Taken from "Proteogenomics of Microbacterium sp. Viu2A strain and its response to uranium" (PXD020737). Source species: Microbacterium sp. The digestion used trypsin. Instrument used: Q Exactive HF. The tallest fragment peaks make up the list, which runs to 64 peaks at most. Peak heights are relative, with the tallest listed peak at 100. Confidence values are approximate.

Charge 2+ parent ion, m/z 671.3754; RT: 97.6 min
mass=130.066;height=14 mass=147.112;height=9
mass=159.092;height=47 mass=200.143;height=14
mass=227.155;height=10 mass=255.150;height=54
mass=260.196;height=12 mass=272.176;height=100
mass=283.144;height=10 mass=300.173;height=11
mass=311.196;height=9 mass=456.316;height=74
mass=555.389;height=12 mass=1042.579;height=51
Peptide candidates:
* WLSDAVDVPVLK | 0.90
Mods: none | Chemical formula: C63H100N14O18 | Calculated mass: 1340.7340 Da | Error: +1.7 ppm | Matched intensity: 74% | Bond coverage: 5 of 11 | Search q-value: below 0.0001 | Measured neutral mass: 1340.736 Da | Order taken from the database: W1-L2, S3-D7, P9-V10
Ion assignments: {"y1": 147.112, "imm W": 159.092, "y2": 260.196, "a2": 272.176, "b2": 300.173, "y4": 456.316, "y5": 555.389, "y10": 1042.579}